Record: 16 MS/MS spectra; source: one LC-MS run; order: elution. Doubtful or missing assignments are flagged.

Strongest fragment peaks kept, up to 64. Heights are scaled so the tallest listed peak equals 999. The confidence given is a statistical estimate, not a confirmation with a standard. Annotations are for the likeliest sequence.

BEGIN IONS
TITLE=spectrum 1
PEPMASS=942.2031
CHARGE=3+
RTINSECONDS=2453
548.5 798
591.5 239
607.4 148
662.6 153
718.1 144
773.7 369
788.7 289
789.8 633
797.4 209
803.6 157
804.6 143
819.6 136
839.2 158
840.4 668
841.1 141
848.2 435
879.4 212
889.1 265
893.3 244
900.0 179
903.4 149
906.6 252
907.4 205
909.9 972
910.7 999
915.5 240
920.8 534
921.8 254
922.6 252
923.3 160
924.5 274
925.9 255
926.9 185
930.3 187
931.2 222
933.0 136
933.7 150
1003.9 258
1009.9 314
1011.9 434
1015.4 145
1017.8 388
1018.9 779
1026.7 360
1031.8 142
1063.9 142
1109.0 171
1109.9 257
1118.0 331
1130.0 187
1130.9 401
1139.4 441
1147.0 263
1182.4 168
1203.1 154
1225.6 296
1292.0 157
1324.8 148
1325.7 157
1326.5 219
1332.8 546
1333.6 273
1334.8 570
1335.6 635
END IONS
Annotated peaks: no assignments
Interpretation: no peptide assigned

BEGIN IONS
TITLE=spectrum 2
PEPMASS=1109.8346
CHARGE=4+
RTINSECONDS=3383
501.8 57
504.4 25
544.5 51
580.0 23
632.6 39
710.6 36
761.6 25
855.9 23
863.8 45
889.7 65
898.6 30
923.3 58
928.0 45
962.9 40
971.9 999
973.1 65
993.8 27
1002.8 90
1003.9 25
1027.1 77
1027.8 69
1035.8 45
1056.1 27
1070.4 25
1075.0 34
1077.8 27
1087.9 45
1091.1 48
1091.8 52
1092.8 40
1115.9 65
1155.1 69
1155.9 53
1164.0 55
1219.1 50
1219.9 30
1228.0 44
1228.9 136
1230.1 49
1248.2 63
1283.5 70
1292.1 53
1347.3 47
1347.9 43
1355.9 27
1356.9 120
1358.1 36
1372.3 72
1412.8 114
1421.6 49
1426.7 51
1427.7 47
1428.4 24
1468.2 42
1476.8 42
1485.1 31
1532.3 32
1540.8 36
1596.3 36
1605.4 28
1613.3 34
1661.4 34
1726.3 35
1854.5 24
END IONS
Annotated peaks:
b2 +[+304.2071]-AQ 504.4
b3 +Q 632.6
b4 +E 761.6
b5 +Q 889.7
b6 +L 1002.8
b7 +L 1115.9
b9 +LQ 1356.9
b8 or y11 1228.9
b6 13C 1003.9
Interpretation: [+304.2071]-AQQEQLLLQK[+304.2071]QLQQQQQQPPSQ[+0.9840]LC[+57.0215]TAPASSHER
Conf.: 10%
Runners-up: [+304.2071]-AQQEQLLLQ[+0.9840]K[+304.2071]QLQQQQQQPPSQLC[+57.0215]TAPASSHER (10%); [+304.2071]-AQQEQLLLQK[+304.2071]QLQQ[+0.9840]QQQQPPSQLC[+57.0215]TAPASSHER (5%); [+304.2071]-AQQEQLLLQK[+304.2071]Q[+0.9840]LQQQQQQPPSQLC[+57.0215]TAPASSHER (5%)
These differ only in where the modification sits.

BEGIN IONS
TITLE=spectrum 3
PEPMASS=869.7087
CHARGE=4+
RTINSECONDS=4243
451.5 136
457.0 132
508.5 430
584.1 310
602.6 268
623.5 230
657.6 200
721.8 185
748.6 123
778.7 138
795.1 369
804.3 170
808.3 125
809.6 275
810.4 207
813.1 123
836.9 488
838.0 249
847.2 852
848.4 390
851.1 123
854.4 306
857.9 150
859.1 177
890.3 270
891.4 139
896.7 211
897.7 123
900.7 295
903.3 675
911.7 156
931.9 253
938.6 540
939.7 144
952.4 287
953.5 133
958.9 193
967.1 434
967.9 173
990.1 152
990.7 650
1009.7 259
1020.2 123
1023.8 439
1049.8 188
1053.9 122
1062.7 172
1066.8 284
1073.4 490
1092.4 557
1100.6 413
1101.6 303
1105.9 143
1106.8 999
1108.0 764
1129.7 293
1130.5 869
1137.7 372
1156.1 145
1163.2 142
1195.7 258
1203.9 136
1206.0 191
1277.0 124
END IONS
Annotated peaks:
y1 +K[+304.2071] 451.5
y2 +G 508.5
y3 +D 623.5
y4 +W 809.6
y5 +E 938.6
y6 +Q 1066.8
y7 +H 1203.9
y7++ 602.6
y11++ 808.3
y12++ +G 836.9
b7++ 721.8
b8++ +F 795.1
b10++ +TD 903.3
b11++ +G 931.9
b12++ +A 967.1
b13++ +L 1023.8
b14++ +V 1073.4
b16++ +QH 1206.0
b17+++ +Q 847.2
Interpretation: [+304.2071]-K[+304.2071]TQ[+0.9840]TVC[+57.0215]NFTDGALVQHQEWDGK[+304.2071]
Conf.: 85%
Runners-up: [+304.2071]-K[+304.2071]TQTVC[+57.0215]N[+0.9840]FTDGALVQHQEWDGK[+304.2071] (10%)
These differ only in where the modification sits.
Modified residues: a TMTpro tag on the N-terminus, a TMTpro tag on K1, deamidation on Q3, carbamidomethylation on C6 and a TMTpro tag on K22
Residues whose order the peaks leave open: K1-N7, T9-D10

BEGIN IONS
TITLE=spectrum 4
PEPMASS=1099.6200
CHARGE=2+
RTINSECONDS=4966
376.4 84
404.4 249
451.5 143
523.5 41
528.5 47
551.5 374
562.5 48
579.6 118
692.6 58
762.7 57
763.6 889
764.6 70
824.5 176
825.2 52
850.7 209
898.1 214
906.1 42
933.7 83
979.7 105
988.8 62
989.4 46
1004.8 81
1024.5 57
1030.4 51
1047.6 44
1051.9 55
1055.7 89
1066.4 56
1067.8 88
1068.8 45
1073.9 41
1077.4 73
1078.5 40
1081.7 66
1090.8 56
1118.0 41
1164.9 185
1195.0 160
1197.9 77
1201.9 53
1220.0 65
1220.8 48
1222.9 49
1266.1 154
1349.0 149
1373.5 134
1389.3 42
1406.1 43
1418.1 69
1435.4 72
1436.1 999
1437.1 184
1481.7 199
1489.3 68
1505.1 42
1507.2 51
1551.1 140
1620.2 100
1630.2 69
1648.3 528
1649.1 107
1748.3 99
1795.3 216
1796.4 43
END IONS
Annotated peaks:
y1 +K[+304.2071] 451.5
y2 +Q 579.6
y3 +I 692.6
y5 +GT 850.7
y6 +E 979.7
y8 +SQ 1195.0
y9 +A 1266.1
y11 +GL 1436.1
y12 +N[+0.9840] 1551.1
y13 +P 1648.3
y14 +F 1795.3
y14++ 898.1
b1 +[+304.2071]-V 404.4
b2 +F 551.5
b4 +PN[+0.9840] 763.6
b6 +GL 933.7
b7 +A 1004.8
b9 +SQ 1220.0
b10 +E 1349.0
b11 +G 1406.1
b12 +T 1507.2
b13 +I 1620.2
b14 +Q 1748.3
y11-H2O 1418.1
y13-H2O 1630.2
b8-H2O 1073.9
b9-H2O 1201.9
a1 376.4
a2 523.5
b4 13C 764.6
b9 13C 1220.8
y11 13C 1437.1
y13 13C 1649.1
y14 13C 1796.4
Interpretation: [+304.2071]-VFPN[+0.9840]GLASQEGTIQK[+304.2071]
Conf.: 95%
Modified residues: a TMTpro tag on the N-terminus, deamidation on N4 and a TMTpro tag on K15
Residues whose order the peaks leave open: G5-L6, S8-Q9

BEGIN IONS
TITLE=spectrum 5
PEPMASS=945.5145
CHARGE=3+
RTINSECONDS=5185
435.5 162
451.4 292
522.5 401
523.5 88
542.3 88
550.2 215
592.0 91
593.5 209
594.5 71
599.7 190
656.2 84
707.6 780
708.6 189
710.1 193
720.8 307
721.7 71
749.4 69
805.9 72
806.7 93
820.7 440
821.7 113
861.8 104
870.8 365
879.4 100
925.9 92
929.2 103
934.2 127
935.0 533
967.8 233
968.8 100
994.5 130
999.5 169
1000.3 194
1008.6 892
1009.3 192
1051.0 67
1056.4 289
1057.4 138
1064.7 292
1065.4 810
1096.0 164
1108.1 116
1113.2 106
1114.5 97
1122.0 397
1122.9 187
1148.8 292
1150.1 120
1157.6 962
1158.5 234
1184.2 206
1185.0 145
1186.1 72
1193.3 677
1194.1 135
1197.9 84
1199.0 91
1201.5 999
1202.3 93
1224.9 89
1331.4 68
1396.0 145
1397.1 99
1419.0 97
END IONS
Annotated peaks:
y1 +K[+304.2071] 451.4
y2 +A 522.5
y3 +A 593.5
y4 +N 707.6
y5 +I 820.7
y6 +F 967.8
y8 +EQ 1224.9
y10 +GN 1396.0
b7++ 550.2
b8 +V 1197.9
b8++ 599.7
b9++ +L 656.2
b10++ +E 720.8
b11++ +G 749.4
b12++ +N 805.9
b13++ +E 870.8
b14++ +Q 935.0
b16++ +FI 1064.7
b17++ +N 1122.0
b13-H2O++ 861.8
y2 13C 523.5
y3 13C 594.5
y4 13C 708.6
y5 13C 821.7
y6 13C 968.8
y10 13C 1397.1
Interpretation: [+304.2071]-LGEHN[+0.9840]IEVLEGNEQFINAAK[+304.2071]
Conf.: 90%
Modified residues: a TMTpro tag on the N-terminus, deamidation on N5 and a TMTpro tag on K20
Residues whose order the peaks leave open: L1-E7

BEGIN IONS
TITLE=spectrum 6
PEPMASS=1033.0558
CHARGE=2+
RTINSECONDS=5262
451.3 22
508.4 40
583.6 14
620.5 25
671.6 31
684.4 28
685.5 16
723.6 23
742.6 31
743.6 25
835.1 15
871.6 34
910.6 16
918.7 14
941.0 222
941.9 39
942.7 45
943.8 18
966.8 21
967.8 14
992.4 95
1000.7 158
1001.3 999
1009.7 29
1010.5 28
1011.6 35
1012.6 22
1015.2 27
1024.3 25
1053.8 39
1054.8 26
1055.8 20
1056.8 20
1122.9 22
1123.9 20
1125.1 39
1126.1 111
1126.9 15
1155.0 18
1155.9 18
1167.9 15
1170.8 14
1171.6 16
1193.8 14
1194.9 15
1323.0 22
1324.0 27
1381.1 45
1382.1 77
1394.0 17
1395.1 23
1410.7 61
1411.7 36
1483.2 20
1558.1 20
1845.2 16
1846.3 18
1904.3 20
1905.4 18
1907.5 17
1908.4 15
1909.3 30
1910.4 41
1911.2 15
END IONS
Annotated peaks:
y1 +K[+304.2071] 451.3
y2 +G 508.4
y3 +Y 671.6
y4 +A 742.6
y5 +E 871.6
y6 +A 942.7
b3 +[+304.2071]-M[+15.9949]MT 684.4
b5 +PE 910.6
b6 +V 1009.7
b7 +L 1122.9
b8 +A 1193.8
b9 +E 1323.0
b3 13C 685.5
y6 13C 943.8
Interpretation: [+304.2071]-M[+15.9949]MTPEVLAEAYGK[+304.2071] via the M+1 peak
Conf.: 65%
Runners-up: [+304.2071]-MM[+15.9949]TPEVLAEAYGK[+304.2071] via the M+1 peak (25%)
These differ only in where the modification sits.

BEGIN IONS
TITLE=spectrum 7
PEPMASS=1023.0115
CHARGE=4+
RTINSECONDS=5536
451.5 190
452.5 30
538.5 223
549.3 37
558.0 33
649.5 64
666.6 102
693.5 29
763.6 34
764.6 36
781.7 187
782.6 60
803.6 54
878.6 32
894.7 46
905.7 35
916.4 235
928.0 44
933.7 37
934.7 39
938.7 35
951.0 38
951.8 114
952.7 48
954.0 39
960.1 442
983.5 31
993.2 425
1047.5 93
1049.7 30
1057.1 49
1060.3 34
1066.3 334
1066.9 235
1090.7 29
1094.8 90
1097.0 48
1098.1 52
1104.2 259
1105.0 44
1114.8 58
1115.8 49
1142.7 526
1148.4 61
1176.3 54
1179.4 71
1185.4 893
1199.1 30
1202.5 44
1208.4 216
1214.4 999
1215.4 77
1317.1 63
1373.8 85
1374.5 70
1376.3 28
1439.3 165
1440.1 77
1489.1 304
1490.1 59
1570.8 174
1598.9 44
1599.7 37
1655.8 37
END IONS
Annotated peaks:
y1 +K[+304.2071] 451.5
y2 +S 538.5
y3 +Q 666.6
y4 +D 781.7
y5 +L 894.7
y6 +G 951.8
y7 +Y 1114.8
y7++ 558.0
b7 803.6
b10 +PPP 1094.8
b30+++ 1066.3
y4-H2O 763.6
y4-NH3 764.6
y6-H2O 933.7
y10-H2O 1440.1
y1 13C 452.5
y4 13C 782.6
y6 13C 952.7
y7 13C 1115.8
Interpretation: YGPQYGHPPPPPPPPEYGPHADSPVLMVYGLDQSK[+304.2071]
Conf.: 90%
Modified residues: a TMTpro tag on K35
Residues whose order the peaks leave open: Y1-H7, P11-V28

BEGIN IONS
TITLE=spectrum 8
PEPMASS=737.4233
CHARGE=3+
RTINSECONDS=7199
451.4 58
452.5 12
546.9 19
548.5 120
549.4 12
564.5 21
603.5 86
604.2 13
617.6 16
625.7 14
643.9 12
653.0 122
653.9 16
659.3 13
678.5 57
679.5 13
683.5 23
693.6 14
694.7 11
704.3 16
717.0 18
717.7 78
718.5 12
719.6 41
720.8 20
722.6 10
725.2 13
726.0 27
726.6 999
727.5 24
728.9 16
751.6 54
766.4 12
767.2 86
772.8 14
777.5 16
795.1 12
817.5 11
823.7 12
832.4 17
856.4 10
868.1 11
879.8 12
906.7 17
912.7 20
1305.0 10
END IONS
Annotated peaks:
y1 +K[+304.2071] 451.4
y2 +P[+15.9949] 564.5
y3 +N 678.5
b4 751.6
b8++ 603.5
b9++ +V 653.0
b10++ +E 717.7
b11++ +V 767.2
y1 13C 452.5
y3 13C 679.5
Interpretation: [+304.2071]-VYALPEDLVEVNP[+15.9949]K[+304.2071]
Conf.: 40%

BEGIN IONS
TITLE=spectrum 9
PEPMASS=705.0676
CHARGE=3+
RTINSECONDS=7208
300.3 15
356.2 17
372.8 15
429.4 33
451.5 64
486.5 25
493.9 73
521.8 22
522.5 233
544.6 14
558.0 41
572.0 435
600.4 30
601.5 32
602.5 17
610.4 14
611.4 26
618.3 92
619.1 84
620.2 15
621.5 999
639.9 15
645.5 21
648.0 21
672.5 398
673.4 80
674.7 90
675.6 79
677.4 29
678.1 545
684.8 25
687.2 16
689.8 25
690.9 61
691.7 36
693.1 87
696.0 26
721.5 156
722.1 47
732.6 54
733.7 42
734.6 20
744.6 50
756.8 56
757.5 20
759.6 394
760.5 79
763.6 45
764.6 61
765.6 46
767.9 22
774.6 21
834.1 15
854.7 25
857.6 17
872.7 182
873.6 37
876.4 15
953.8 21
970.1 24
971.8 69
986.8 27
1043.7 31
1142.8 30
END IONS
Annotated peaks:
y6 672.5
y7 +S 759.6
y8 +L 872.7
y9 +V 971.8
y9++ 486.5
b3 +[+304.2071]-PQD 645.5
b4 +V 744.6
b5 +L 857.6
b6 +E 986.8
b7 +G 1043.7
b7++ 522.5
b8 +V 1142.8
b8++ 572.0
b9++ +V 621.5
b10++ +L 678.1
b11++ +S 721.5
y8-H2O 854.7
y6 13C 673.4
y7 13C 760.5
y8 13C 873.6
Interpretation: [+304.2071]-PQDVLEGVVLSPSLEAR
Conf.: 99%
Modified residues: a TMTpro tag on the N-terminus
Residues whose order the peaks leave open: P1-D3, P12-R17

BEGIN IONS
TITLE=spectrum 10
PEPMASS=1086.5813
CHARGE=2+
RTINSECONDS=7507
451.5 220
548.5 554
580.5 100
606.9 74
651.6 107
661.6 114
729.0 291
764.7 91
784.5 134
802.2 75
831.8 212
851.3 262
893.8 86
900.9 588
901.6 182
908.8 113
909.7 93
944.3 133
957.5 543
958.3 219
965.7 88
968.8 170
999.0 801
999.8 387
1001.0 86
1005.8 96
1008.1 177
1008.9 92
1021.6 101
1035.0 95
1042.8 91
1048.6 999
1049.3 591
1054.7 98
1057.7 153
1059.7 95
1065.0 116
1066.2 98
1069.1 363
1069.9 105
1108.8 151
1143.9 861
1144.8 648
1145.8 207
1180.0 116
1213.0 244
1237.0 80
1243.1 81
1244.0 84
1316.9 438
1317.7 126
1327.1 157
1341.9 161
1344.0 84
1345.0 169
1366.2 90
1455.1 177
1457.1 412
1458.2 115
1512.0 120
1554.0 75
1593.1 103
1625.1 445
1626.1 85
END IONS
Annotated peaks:
y1 +K[+304.2071] 451.5
y2 +E 580.5
y3 +A 651.6
y6 +QEL 1021.6
y7 +S 1108.8
y11 1554.0
y12++ +F 851.3
Interpretation: ITGEAFVQFASQELAEK[+304.2071]
Conf.: 85%
Modified residues: a TMTpro tag on K17
Residues whose order the peaks leave open: I1-A5, V7-A10, Q12-L14

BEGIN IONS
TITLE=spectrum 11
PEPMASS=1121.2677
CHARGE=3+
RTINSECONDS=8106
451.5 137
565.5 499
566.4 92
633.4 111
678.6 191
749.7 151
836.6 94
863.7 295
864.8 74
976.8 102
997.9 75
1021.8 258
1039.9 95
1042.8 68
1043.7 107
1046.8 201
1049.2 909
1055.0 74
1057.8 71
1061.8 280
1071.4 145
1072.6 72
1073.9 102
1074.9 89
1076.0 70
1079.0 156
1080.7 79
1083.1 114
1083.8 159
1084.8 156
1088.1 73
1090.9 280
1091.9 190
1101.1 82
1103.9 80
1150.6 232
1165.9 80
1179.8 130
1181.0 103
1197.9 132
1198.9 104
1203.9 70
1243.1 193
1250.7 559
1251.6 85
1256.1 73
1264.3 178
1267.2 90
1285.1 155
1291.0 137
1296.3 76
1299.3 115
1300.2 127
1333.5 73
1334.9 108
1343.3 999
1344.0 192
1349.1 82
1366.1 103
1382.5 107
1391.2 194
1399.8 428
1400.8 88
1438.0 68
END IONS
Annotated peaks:
y1 +K[+304.2071] 451.5
y3 +IN 678.6
y4 +A 749.7
y5 +N 863.7
y6 +L 976.8
y7 +N 1090.9
y8 +I 1203.9
y9 +S 1291.0
y17++ 1039.9
y18++ +S 1083.1
y23++ 1349.1
b9 836.6
b12 +TFL 1197.9
b12-H2O 1179.8
y2 or b6 565.5
y5 13C 864.8
y7 13C 1091.9
b12 13C 1198.9
Interpretation: TVPPAVTGITFLSGGQSEEEASINLNAINK[+304.2071]
Conf.: 90%
Modified residues: a TMTpro tag on K30
Residues whose order the peaks leave open: T1-T7, G8-I9, T10-L12, G14-A21, I28-N29

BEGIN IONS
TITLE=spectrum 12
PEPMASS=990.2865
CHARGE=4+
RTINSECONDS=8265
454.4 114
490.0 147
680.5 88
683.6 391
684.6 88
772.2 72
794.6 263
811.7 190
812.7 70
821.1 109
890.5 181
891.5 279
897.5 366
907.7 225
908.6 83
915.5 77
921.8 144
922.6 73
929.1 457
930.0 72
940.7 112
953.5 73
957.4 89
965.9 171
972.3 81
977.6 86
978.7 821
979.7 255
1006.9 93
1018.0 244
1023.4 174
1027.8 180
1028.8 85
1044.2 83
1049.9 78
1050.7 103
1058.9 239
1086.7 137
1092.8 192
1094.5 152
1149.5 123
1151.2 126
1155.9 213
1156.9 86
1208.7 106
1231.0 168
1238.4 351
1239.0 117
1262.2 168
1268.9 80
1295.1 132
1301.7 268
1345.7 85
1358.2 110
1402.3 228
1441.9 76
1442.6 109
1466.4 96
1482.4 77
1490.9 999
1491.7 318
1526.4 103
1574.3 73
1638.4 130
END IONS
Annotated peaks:
y6 683.6
y7 +Q 811.7
y8 +E 940.7
y9 +S 1027.8
y10 +Q 1155.9
y11 +L 1268.9
y18++ 1151.2
y23++ 1442.6
y24++ +P 1490.9
y25++ +A 1526.4
b5 794.6
b6 +L 907.7
b7 +A 978.7
b7++ 490.0
b12++ 772.2
b15++ +DLA 921.8
b16++ +A 957.4
b18++ +DK[+304.2071] 1231.0
b21++ +Q[+0.9840]TL 1402.3
b22++ +Q 1466.4
b25++ +SEQ 1638.4
y6 13C 684.6
y7 13C 812.7
b6 13C 908.6
b7 13C 979.7
y9 13C 1028.8
y10 13C 1156.9
Interpretation: [+304.2071]-ESDTGLAPPALWDLAADK[+304.2071]Q[+0.9840]TLQSEQPLQVAR
Conf.: 90%
Modified residues: a TMTpro tag on the N-terminus, a TMTpro tag on K18 and deamidation on Q19
Residues whose order the peaks leave open: E1-G5, P9-W12, L14-A15, D17-K18, Q19-T20, P26-R31

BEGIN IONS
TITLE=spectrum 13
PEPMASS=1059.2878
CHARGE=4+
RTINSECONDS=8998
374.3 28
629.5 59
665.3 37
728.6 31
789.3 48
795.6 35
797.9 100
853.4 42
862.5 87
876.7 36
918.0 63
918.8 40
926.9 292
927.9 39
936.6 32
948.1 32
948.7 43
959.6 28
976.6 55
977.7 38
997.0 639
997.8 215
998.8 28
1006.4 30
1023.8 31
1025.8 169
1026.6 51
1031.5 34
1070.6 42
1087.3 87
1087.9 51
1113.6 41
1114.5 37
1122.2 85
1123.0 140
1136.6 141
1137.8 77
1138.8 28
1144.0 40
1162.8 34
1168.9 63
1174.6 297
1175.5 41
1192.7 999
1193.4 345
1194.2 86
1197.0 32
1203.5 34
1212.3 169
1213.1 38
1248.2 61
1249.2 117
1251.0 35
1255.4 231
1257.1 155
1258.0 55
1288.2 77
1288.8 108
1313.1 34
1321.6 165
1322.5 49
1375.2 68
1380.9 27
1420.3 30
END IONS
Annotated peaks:
y5 629.5
y8 +HAV 936.6
y16++ 948.1
y17++ +P 997.0
y22++ 1321.6
y25+++ +GQK[+304.2071] 1087.3
b3 +NC[+57.0215]V 374.3
b8 976.6
b11++ +GQK[+304.2071] 797.9
b13++ +EE 926.9
b16++ +PFF 1122.2
y9-H2O 1031.5
b8 13C 977.7
Interpretation: NC[+57.0215]VVELNFGQK[+304.2071]EEPFFPPPEEFVFIHAVPVEER
Conf.: 80%

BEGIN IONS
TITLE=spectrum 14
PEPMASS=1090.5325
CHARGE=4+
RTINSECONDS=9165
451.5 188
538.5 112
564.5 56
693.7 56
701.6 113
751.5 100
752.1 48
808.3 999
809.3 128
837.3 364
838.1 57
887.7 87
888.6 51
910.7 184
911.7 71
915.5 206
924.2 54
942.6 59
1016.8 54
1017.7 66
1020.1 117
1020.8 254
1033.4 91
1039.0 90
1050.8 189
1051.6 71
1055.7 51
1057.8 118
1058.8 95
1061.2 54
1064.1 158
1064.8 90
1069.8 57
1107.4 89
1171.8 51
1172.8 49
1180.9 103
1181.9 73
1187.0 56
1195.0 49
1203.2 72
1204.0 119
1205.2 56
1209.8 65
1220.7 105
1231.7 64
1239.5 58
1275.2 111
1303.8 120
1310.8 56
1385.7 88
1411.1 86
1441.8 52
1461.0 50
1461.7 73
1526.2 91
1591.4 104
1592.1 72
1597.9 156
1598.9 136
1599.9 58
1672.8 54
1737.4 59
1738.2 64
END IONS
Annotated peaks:
y1 +K[+304.2071] 451.5
y2 +S 538.5
y3 +Y 701.6
y4 +W 887.7
y5 +E 1016.8
y7 +MY 1310.8
y12++ 942.6
b8++ 751.5
b9++ +I 808.3
b13++ 1039.0
b16++ +VTE 1203.2
b21++ 1461.0
b9-NH3 1597.9
y4 13C 888.6
b9-NH3 13C 1598.9
Interpretation: [+304.2071]-DK[+304.2071]N[+0.9840]GQEGYIPSNYVTEAEDSIEMYEWYSK[+304.2071]
Conf.: 75%
Runners-up: [+304.2071]-DK[+304.2071]NGQ[+0.9840]EGYIPSNYVTEAEDSIEMYEWYSK[+304.2071] (5%)
These differ only in where the modification sits.

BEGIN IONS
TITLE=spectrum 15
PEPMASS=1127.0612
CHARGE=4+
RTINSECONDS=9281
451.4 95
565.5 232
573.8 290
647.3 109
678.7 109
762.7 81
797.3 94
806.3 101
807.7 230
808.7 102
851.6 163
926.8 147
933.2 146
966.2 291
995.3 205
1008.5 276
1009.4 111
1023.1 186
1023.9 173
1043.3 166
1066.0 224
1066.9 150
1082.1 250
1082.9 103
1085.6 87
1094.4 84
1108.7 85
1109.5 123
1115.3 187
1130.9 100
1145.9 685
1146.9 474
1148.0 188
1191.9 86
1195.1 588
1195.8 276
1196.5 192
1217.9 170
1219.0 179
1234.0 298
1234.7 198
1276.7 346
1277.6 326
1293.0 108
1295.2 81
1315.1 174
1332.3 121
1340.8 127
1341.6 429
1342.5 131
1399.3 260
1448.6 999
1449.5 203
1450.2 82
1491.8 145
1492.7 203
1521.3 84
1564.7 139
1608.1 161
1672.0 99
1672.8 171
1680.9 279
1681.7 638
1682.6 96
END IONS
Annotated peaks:
y1 +K[+304.2071] 451.4
y2 +N 565.5
y3 +I 678.7
y4 +E 807.7
y7 +PQI 1145.9
y8 +F 1293.0
y8++ 647.3
y12++ 806.3
b18++ 1130.9
b19++ +E 1195.1
b20++ +Y 1276.7
b21++ +E 1341.6
b23++ +DV 1448.6
b24++ +S 1491.8
b28++ 1680.9
b21-H2O++ 1332.3
b28-H2O++ 1672.0
b5 or y11++ 762.7
y4 13C 808.7
y7 13C 1146.9
Interpretation: [+304.2071]-GTISVGVDATDLFDR[+0.9840]YDEEYEDVSGSSFPQIEINK[+304.2071]
Conf.: 55%
Runners-up: [+304.2071]-GTISVGVDATDLFDRYDEEYEDVSGSSFPQIEINK[+304.2071] via the M+1 peak (10%)
Either deamidation, or the instrument picked a heavier isotope.

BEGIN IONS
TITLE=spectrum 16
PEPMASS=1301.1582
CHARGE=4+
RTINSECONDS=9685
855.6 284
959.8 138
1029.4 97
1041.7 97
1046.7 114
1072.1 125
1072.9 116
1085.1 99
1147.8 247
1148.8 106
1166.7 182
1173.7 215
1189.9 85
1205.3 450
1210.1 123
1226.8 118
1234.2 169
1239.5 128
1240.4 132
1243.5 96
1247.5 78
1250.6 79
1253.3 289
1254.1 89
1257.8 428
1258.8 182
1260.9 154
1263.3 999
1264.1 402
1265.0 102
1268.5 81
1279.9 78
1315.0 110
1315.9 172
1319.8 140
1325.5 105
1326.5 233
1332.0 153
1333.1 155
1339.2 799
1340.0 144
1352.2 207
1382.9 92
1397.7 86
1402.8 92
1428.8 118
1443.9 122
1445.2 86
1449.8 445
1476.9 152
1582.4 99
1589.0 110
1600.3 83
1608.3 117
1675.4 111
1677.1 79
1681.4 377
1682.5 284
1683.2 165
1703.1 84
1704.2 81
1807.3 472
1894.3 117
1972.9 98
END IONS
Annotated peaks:
y8 959.8
y9 +S 1046.7
y10 +T 1147.8
y11 +L 1260.9
y12 +A 1332.0
y15 +EEI 1703.1
y21+++ 1029.4
b5 855.6
b6 +W 1041.7
b8 +SE 1257.8
b11 +PFS 1589.0
b23+++ 1210.1
y10 13C 1148.8
b8 13C 1258.8
y12 13C 1333.1
y15 13C 1704.2
Interpretation: [+304.2071]-SQGYDWSEPFSPGEDEFK[+304.2071]C[+57.0215]PIK[+304.2071]EEIALTSGEWEVLAR via the M+2 peak
Conf.: 90%
Modified residues: a TMTpro tag on the N-terminus, a TMTpro tag on K18, carbamidomethylation on C19 and a TMTpro tag on K22
Residues whose order the peaks leave open: S1-D5, S7-E8, P9-S11, P12-E16, F17-K22, E24-I25, G30-R37

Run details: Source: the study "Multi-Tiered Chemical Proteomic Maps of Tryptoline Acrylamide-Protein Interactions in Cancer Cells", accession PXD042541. Origin (species): Homo sapiens. Sample conditions: strain: Ramos; material: cells. Proteolytic enzyme: trypsin. Fragmented using CID. MS2 resolution: low (0.5 m/z tolerance).